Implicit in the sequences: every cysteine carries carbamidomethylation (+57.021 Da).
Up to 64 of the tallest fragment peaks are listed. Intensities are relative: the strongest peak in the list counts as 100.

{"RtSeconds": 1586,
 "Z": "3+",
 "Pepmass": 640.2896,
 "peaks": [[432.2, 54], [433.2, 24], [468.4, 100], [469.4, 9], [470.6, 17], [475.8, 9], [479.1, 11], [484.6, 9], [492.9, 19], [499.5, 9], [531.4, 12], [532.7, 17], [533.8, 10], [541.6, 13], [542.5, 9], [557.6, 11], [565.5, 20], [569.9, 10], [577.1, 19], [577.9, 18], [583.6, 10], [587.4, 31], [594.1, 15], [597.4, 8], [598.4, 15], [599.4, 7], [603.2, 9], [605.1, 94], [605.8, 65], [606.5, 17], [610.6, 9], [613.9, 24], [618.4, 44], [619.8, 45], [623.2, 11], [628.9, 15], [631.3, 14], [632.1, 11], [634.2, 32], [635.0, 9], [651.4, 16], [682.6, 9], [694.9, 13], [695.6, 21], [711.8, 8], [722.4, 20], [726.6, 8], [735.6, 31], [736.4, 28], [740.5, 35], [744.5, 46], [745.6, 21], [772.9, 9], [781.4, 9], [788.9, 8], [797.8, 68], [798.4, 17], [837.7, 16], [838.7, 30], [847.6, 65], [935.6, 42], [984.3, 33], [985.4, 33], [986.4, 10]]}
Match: YMHQYNFPGYSVGEAR
Confidence: near certain, 99%
Mass error: +0.1 ppm; Protein: Polyribonucleotide nucleotidyltransferase (pnp, A0AAC9QWQ6); Species: Eubacterium limosum; Neutral mass: 1917.847 Da; Residues whose order the peaks leave open: Y1-F7, V12-G13, A15-R16
Interpreted peaks: 432.2 (y4 or b3), 468.4 (y9^2+), 492.9 (b7^2+), 531.4 (y5), 541.6 (b8^2+ or y10^2+), 569.9 (b9^2+), 618.4 (y6), 651.4 (b10^2+), 694.9 (b11^2+), 744.5 (y13^2+ or b12^2+), 772.9 (b13^2+), 781.4 (y7), 837.7 (b14^2+), 838.7 (y8), 935.6 (y9), 984.3 (b7)

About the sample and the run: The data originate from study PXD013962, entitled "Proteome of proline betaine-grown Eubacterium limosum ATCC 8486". Sample from Eubacterium limosum. Experimental condition: strain: ATCC 8486; material: cells; medium: defined medium with 50 mM proline betaine; treatment: growth substrate proline betaine. The protein sample was treated with trypsin for digestion. What were the spectra measured on? Orbitrap Fusion. The fragment scans are low resolution (about ±0.5 m/z).